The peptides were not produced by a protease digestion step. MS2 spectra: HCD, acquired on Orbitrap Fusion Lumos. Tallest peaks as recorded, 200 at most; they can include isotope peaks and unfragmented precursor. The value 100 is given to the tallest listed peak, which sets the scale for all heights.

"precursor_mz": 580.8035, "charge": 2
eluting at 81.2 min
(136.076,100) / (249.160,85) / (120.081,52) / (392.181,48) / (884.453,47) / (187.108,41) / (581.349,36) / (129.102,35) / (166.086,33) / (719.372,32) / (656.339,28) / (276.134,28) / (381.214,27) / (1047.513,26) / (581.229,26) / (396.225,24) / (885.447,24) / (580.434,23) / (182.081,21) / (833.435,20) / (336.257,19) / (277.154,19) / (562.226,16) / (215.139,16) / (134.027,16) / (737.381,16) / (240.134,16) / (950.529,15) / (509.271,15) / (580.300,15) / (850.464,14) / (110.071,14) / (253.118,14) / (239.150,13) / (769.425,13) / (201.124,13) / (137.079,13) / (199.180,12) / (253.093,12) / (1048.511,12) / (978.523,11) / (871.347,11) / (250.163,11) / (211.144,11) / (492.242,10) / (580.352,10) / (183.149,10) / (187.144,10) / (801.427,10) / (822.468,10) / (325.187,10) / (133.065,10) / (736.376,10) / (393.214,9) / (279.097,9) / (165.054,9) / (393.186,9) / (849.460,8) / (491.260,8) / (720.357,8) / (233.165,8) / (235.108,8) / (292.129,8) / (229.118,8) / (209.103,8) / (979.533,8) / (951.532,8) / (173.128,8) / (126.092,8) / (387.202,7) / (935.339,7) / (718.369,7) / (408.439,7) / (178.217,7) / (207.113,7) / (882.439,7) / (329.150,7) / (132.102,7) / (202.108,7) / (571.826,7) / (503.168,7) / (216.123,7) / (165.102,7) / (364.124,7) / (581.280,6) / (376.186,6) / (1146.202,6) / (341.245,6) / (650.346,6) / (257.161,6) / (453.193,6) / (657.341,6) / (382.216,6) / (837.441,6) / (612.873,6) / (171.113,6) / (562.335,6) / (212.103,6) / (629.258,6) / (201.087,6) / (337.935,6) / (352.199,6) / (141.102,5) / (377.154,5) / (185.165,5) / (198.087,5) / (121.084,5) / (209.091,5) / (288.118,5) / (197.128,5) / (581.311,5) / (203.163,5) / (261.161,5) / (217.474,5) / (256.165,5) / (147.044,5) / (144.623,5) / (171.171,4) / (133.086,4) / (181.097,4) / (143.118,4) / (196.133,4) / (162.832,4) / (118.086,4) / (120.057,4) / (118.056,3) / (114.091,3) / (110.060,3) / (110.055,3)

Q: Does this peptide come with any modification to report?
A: None.

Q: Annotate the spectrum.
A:
  166.09 y1
  253.12 y2
  381.21 y3
  509.27 y4
  656.34 y5
  769.43 y6
  884.45 y7
  1047.51 y8
  277.15 b2
  392.18 b3
  235.11 y2-H2O
  491.26 y4-H2O
  492.24 y4-NH3
  249.16 a2
  376.19 int DLF
  120.08 imm. F
  136.08 imm. Y
  121.08 imm. F isotope
  137.08 imm. Y isotope
  250.16 a2 isotope
  382.22 y3 isotope
  393.19 b3 isotope
  657.34 y5 isotope
  1048.51 y8 isotope

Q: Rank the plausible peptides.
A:
#1 IYDLFQKSF (0.99)

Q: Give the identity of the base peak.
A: m/z 136.076 is imm. Y: the immonium ion of tyrosine.

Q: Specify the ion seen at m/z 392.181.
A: You are looking at b3 at m/z 392.181, which corresponds to the first 3 residues (IYD), charge 1+.

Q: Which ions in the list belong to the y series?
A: y1, y2, y3, y4, y5, y6, y7 and y8.

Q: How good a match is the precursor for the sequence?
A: A theoretical m/z of 580.8030 puts the error at +0.9 ppm.